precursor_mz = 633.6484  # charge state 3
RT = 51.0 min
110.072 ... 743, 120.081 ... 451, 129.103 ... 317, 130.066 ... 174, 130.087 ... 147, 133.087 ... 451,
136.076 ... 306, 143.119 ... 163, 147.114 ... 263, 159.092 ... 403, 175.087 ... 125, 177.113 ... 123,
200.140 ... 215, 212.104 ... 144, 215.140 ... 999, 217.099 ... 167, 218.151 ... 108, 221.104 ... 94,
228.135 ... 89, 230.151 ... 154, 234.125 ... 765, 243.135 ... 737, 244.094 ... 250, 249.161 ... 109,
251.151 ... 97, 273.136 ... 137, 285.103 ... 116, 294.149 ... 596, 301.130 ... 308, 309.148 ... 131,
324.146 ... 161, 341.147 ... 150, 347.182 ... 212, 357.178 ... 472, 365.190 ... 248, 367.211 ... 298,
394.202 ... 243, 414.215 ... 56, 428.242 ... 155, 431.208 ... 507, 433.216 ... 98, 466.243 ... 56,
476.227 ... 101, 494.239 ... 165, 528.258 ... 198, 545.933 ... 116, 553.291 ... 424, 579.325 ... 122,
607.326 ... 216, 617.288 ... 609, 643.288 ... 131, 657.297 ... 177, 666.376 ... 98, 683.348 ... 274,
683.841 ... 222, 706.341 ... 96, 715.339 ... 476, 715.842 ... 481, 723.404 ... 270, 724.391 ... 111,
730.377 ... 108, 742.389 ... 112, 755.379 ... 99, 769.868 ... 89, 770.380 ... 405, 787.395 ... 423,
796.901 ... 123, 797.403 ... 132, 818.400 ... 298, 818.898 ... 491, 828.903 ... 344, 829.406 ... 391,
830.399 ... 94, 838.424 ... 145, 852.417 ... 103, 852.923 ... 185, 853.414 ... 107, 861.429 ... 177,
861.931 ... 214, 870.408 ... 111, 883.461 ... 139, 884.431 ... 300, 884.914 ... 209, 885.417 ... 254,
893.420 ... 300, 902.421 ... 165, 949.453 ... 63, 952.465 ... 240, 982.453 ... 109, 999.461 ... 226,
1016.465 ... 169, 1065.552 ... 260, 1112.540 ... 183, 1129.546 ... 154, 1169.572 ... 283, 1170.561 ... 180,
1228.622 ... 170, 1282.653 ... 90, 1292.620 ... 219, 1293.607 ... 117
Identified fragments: y1 at 147.114; y2 at 294.149; y3 at 431.208; y4 at 617.288; y4++ at 309.148; y5 at 730.377; y6 at 787.395; y6++ at 394.202; y7 at 902.421; y8 at 1016.465; y9 at 1129.546; y10 at 1292.620; y11++ at 715.339; y13++ at 828.903; y14++ at 893.420; b2 at 243.135; b3 at 357.178; b5 at 607.326; b6 at 770.380; b9 at 1112.540; b10 at 1169.572; b11 at 1282.653; y1-H2O at 129.103; y1-NH3 at 130.087; y2-CH4SO at 230.151; y3-CH4SO at 367.211; y4-CH4SO at 553.291; y5-CH4SO at 666.376; y7-CH4SO at 838.424; y8-CH4SO at 952.465; y9-CH4SO at 1065.552; y10-CH4SO at 1228.622; y11-H2O++ at 706.341; y13-CH4SO++ at 796.901; y14-CH4SO++ at 861.429; y14-NH3++ at 884.914; a2 at 215.140; a5 at 579.325; a6 at 742.389; internal-NI-CO at 200.140; internal-NI at 228.135; internal-EN at 244.094; internal-IH at 251.151; internal-HY-CO at 273.136; internal-HM(+15.99) at 285.103; internal-HY at 301.130; internal-WH at 324.146; internal-IHY at 414.215; internal-ENIH at 494.239; internal-NIHY at 528.258; imm(H) at 110.072; imm(Y) at 136.076; imm(W) at 159.092; y11++ isotope at 715.842; y13-CH4SO++ isotope at 797.403; y13++ isotope at 829.406; y14-CH4SO++ isotope at 861.931; y14-NH3++ isotope at 885.417
Potential peptides:
- IENIHYLNDGLWHM(+15.99)K (prob. 0.99)
PTMs: oxidation on M14; Error: +4.7 ppm; Intensity explained: 67%

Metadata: The sample derives from Homo sapiens. Method used for fragmentation: HCD.